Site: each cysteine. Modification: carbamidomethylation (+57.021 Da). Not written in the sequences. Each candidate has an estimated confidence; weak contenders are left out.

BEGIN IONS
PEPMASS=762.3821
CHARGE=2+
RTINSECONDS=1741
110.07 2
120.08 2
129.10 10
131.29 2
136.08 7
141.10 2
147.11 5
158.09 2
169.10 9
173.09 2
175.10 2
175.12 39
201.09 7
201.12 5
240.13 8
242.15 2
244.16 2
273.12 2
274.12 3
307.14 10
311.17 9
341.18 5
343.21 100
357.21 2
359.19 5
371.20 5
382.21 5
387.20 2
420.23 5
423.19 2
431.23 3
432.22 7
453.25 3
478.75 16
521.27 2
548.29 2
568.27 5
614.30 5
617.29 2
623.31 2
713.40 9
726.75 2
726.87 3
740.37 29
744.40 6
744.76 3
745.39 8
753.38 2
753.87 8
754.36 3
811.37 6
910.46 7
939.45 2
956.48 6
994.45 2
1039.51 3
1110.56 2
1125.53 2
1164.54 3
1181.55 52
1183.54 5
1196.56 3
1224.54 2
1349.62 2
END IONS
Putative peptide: APAAAADAGDVRDPAR
Est. probability: 0.99
Calculated mass: 1522.7488 Da; Precursor mass error: +0.5 ppm; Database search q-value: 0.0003; Source protein: Uncharacterized protein C1orf198 homolog (Q8C3W1); Neutral mass: 1522.750 Da
Fragment ions: 175.12 (y1 +R) | 343.21 (y3 +PA) | 713.40 (y6 +VRD) | 956.48 (y9 +AGD) | 478.75 (y9++) | 726.87 (y15++) | 169.10 (b2 +AP) | 240.13 (b3 +A) | 311.17 (b4 +A) | 382.21 (b5 +A) | 453.25 (b6 +A) | 568.27 (b7 +D) | 811.37 (b10 +AGD) | 1181.55 (b13 +VRD) | 1349.62 (b15 +PA) | 158.09 (y1-NH3) | 939.45 (y9-NH3) | 1125.53 (y11-NH3) | 1196.56 (y12-NH3) | 1164.54 (b13-NH3) | 141.10 (a2) | 753.38 (parent-H2O++) | 753.87 (parent-NH3++) | 371.20 (DVR internal)

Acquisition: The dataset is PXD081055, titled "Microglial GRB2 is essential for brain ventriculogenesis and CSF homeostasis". The sample is from Mus musculus. Sample details: material: whole brain; genotype: wild type (Grb2 fl/fl control). The protease here was trypsin. Note that the data were acquired on Q Exactive Plus with HCD fragmentation.